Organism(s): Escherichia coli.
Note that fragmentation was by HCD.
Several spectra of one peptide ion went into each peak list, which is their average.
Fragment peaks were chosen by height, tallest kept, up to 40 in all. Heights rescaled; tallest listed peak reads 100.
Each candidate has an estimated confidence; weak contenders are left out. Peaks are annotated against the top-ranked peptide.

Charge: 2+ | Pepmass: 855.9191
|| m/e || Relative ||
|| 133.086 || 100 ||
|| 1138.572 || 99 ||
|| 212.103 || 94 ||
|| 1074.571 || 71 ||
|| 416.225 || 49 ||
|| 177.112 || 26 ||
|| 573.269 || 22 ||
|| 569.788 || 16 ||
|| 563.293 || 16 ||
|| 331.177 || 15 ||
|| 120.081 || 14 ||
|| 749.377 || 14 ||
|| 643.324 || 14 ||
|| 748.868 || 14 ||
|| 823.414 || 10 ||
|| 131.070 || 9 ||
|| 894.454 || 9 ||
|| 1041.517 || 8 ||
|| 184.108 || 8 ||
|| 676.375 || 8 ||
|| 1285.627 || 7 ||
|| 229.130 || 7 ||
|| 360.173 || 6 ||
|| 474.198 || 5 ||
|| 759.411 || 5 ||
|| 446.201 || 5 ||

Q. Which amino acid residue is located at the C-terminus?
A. The residue is arginine (R).

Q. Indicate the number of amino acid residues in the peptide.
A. Its length is 15 residues.

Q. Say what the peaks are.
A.
| m/z | ion |
|---|---|
| 416.23 | y4 |
| 563.29 | y5 |
| 676.38 | y6 |
| 823.41 | y7 |
| 894.45 | y8 |
| 1041.52 | y9 |
| 1138.57 | y10 |
| 569.79 | y10++ |
| 1285.63 | y11 |
| 643.32 | y11++ |
| 748.87 | y13++ |
| 573.27 | b5 |
| 759.41 | y7-CH4SO |
| 1074.57 | y10-CH4SO |
| 184.11 | internal-PN-CO |
| 212.10 | internal-PN |
| 474.20 | internal-DPNF |
| 120.08 | F immonium |
| 749.38 | y13++ isotope |

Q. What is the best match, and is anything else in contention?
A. VDPNFPFAM[+15.9949]LFPGSR
ID confidence: very strong, 99%

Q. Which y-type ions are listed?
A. y4, y5, y6, y7, y8, y9, y10, y11 and y13.

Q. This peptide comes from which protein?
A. Phosphatidylglycerol--prolipoprotein diacylglyceryl transferase (lgt, P60955), residues 156 to 170.